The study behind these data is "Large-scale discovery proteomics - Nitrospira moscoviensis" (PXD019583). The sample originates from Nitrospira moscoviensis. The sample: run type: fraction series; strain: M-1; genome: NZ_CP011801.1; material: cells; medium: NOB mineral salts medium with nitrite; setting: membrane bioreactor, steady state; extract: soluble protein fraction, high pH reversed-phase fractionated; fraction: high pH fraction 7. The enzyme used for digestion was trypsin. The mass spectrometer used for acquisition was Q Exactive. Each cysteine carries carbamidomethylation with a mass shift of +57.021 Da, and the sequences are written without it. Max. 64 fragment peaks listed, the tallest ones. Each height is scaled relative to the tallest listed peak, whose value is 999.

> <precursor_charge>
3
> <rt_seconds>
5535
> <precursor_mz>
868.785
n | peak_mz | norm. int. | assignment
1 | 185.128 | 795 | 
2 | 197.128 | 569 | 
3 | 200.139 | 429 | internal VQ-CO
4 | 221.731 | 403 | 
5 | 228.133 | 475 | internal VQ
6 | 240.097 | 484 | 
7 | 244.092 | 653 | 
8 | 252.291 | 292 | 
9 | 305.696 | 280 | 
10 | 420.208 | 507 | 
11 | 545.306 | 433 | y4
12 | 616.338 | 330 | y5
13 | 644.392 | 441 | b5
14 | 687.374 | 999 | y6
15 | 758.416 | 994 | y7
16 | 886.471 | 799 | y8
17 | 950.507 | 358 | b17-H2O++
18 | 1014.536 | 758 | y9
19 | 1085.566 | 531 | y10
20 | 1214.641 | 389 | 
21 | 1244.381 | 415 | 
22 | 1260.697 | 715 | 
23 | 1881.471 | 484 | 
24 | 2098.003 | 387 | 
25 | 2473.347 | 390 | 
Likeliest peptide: FRVQIGQFLTEAEAQQAAAQLER (probable)
Elemental formula: C114H182N34O36; Explained intensity: 49%; Bonds covered: 8 of 22; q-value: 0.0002; Organism: Nitrospira moscoviensis